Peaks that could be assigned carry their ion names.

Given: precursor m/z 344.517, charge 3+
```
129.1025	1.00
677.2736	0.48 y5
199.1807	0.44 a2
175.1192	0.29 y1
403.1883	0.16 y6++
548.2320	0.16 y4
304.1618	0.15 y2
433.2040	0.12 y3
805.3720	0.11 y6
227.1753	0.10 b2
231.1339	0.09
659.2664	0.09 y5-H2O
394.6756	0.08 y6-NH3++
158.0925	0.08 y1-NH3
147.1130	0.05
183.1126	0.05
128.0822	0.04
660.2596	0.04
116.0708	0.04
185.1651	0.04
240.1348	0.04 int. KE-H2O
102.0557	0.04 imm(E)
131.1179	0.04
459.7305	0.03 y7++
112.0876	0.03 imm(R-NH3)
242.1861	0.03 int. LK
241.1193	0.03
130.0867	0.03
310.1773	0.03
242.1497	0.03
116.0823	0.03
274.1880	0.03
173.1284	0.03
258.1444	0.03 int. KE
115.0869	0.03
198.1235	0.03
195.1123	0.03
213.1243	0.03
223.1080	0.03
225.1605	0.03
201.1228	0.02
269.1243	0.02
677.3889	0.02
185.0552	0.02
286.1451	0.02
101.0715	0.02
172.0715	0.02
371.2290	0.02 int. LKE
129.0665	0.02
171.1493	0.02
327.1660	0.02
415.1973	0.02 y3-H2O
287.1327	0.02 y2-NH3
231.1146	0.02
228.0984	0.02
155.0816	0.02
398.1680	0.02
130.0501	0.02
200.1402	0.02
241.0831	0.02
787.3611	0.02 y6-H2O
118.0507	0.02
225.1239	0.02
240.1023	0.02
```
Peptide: ILKEDEER
Confidence: 99%
Other possibilities: nothing close
Mods: none
Chemical formula: C43H74N12O17
Theoretical neutral mass: 1030.5295 Da
Explained intensity: 54%
Backbone bonds with an ion: 7 of 7
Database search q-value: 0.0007
Stretches of unproven order: none

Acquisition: The proteins underwent trypsin digestion. MS2 spectra: HCD, acquired on Q Exactive HF.